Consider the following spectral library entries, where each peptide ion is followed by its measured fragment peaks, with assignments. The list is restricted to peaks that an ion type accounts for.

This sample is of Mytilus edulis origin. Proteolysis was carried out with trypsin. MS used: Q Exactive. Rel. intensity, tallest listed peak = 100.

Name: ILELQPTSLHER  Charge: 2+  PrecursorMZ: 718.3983
101.071 9 Imm-Q
102.055 5 Imm-E
110.071 25 Imm-H
173.128 8 SL-CO internal
175.119 18 y(1)
199.180 28 a(2)
201.123 5 SL internal
215.137 14 LE-CO internal
223.155 2 LH-CO internal
225.123 8 LE-H2O internal
226.119 2 QP internal
227.175 34 b(2)
242.149 3 LQ internal
243.133 12 LE internal
251.149 4 LH internal
304.161 2 y(2)
356.217 26 b(3)
371.191 3 ELQ internal
420.222 3 y(7)^2
475.742 4 y(8)-NH3^2
641.331 3 y(5)
821.427 3 y(7)-H2O
822.409 9 y(7)-NH3
839.435 100 y(7)
950.466 9 y(8)-NH3
967.496 22 y(8)
1080.577 18 y(9)
1209.612 13 y(10)
P(correct): 99%

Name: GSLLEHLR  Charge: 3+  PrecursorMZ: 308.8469
86.097 100 Imm-L/I
102.055 2 Imm-E
110.071 20 Imm-H
117.066 10 a(2)
145.060 5 b(2)
173.128 16 SL-CO internal
175.118 11 y(1)
183.112 3 SL-H2O internal
199.180 9 LL-CO internal
201.123 15 SL internal
213.134 15 y(3)^2
215.138 6 LE-CO internal
223.155 1 HL-CO internal
227.174 2 LL internal
243.133 2 LE internal
249.097 4 EH-H2O internal
251.150 3 HL internal
267.108 3 EH internal
268.650 7 y(4)-H2O^2
277.655 2 y(4)^2
288.202 10 y(2)
334.197 12 y(5)^2
380.192 3 LEH internal
390.739 2 y(6)^2
408.235 2 y(3)-NH3
425.261 20 y(3)
536.292 3 y(4)-H2O
537.281 2 y(4)-NH3
554.303 25 y(4)
667.387 9 y(5)
P(correct): 99%

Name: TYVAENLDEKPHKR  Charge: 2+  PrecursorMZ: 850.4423
175.119 13 y(1)
237.123 67 a(2)
265.118 90 b(2)
537.323 100 y(4)
665.416 20 y(5)
668.850 21 y(11)^2
794.464 21 y(6)
909.490 27 y(7)
1136.609 58 y(9)
1265.663 25 y(10)
1336.694 71 y(11)
P(correct): 99%

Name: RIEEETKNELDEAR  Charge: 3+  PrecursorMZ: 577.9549
158.092 6 y(1)-NH3
175.118 16 y(1)
216.097 7 NE-CO internal
226.082 4 NE-H2O internal
229.129 7 y(2)-NH3
230.149 6 TK internal
244.090 5 NE internal
246.155 45 y(2)
371.238 3 a(3)
375.198 39 y(3)
399.235 16 b(3)
434.729 6 b(7)-H2O^2
487.747 3 y(8)^2
490.225 41 y(4)
491.749 12 b(8)-H2O^2
492.243 33 b(8)-NH3^2
500.280 7 a(4)
500.757 13 b(8)^2
511.253 4 b(4)-NH3
528.277 27 b(4)
556.766 3 b(9)-NH3^2
565.276 10 b(9)^2
572.278 17 parent-NH3^3
603.307 57 y(5)
629.323 24 a(5)
640.292 7 b(5)-NH3
657.318 63 b(5)
714.341 29 y(6)-H2O
715.325 12 y(6)-NH3
730.370 33 a(6)
732.350 62 y(6)
740.357 24 b(6)-H2O
758.366 44 b(6)
829.369 19 y(7)-NH3
846.392 100 y(7)
869.435 7 b(7)-NH3
886.465 27 b(7)
974.482 7 y(8)
P(correct): 99%